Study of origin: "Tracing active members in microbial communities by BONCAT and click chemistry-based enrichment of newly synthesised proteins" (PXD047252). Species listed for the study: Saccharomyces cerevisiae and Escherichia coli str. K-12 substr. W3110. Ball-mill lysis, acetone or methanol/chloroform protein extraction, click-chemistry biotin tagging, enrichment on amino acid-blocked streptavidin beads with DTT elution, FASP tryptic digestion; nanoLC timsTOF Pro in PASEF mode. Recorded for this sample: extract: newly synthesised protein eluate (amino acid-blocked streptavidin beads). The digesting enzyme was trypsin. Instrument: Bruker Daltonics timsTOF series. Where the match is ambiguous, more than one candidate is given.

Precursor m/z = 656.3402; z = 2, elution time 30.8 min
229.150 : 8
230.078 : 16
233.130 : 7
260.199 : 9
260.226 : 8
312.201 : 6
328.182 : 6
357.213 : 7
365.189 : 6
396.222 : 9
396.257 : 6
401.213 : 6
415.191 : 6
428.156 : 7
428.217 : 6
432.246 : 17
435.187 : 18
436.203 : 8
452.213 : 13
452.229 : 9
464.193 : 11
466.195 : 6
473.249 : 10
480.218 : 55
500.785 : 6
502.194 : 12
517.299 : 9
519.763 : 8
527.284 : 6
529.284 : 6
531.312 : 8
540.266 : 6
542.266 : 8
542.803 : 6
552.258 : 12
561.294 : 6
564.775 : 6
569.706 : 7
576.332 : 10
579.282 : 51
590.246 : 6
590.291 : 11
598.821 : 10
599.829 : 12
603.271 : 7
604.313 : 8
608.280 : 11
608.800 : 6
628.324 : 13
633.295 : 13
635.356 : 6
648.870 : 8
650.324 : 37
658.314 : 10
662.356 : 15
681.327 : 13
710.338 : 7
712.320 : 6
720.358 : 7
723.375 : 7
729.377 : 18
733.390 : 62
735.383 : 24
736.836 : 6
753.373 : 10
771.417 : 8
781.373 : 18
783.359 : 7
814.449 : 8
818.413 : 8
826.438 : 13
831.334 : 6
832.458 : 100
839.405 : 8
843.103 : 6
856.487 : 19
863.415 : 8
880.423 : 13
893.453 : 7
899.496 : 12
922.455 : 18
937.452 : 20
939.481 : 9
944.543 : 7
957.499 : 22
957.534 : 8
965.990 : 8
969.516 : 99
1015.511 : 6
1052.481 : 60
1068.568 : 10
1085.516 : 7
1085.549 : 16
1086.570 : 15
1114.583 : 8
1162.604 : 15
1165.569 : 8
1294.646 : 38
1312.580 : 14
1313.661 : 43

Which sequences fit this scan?
DNLHVAMVGDLK 0.99

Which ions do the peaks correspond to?
230.08 -> b2, 260.20 -> y2, 357.21 -> y3-H2O, 365.19 -> int(NLH), 432.25 -> y4, 480.22 -> b4, 531.31 -> y5, 579.28 -> b5, 598.82 -> y11^2, 633.30 -> b6-NH3, 650.32 -> b6, 662.36 -> y6, 733.39 -> y7, 753.37 -> a7, 781.37 -> b7, 814.45 -> y8-H2O, 832.46 -> y8, 863.42 -> b8-NH3, 880.42 -> b8, 937.45 -> b9, 969.52 -> y9, 1052.48 -> b10, 1165.57 -> b11

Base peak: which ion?
That's y8 at m/z 832.458, in other words the last 8 residues (VAMVGDLK), charge 1+.

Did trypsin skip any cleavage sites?
No site was missed.